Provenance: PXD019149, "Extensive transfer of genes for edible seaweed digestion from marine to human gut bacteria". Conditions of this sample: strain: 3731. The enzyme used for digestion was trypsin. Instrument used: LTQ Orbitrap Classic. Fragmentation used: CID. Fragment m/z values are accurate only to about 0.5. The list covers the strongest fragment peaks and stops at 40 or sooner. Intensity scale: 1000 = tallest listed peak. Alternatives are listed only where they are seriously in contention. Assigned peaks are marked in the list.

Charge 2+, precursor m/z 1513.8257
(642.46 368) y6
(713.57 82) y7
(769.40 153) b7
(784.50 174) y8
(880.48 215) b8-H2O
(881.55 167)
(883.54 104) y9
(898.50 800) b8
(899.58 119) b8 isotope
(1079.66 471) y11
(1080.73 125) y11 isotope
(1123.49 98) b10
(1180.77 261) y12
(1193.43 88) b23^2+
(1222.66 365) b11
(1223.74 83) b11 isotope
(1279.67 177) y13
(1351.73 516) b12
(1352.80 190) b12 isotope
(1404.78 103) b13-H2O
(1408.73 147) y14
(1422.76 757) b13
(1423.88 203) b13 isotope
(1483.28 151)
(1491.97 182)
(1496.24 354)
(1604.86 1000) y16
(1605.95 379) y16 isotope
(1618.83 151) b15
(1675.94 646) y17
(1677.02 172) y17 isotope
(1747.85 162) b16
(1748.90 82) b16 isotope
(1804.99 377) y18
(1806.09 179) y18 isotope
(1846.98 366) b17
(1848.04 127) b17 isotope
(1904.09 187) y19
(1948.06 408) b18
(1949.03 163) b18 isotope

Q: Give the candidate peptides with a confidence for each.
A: AKQQELAEPQVEAPVEVTPVVAAPVTTPK - 0.99